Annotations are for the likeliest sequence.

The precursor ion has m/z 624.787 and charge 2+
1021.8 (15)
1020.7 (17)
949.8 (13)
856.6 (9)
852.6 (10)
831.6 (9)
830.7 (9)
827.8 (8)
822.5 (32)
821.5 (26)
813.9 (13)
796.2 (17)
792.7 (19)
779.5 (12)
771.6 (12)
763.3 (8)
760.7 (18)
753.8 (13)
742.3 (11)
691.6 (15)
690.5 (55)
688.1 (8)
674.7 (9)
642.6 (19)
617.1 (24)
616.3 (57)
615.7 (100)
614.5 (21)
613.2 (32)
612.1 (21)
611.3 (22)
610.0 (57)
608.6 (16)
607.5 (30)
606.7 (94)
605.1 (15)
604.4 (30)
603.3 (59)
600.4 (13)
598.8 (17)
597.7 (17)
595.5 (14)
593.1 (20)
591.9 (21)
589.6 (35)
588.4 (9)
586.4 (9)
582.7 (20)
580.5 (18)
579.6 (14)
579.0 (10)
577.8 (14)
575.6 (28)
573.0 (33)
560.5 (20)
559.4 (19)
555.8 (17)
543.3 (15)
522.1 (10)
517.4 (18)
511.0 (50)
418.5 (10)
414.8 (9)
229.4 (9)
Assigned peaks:
603.3  y6
690.5  y7 +S
821.5  y8 +M
1020.7  y10 +AQ
511.0  y10++
575.6  y11++ +E
229.4  b2 +VE
559.4  b5 +AQM
586.4  y6-NH3
615.7  parent-H2O++
604.4  y6 13C
691.6  y7 13C
Proposed peptide: VEAQMSGGGQER
Confidence: 0.99
PTMs: none
Cleavages seen: 5 of 11
Measured neutral mass: 1247.559 Da
Residues whose order the peaks leave open: A3-Q4, G7-R12

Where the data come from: Sample origin: Selaginella moellendorffii. Sample conditions: run type: fraction series; material: green tissue; extract: native protein extract, size exclusion chromatography; fraction: SEC fraction 23. The protein sample was treated with trypsin for digestion. Instrument = Orbitrap Fusion Lumos. Expect fragment mass errors of up to 0.5 m/z.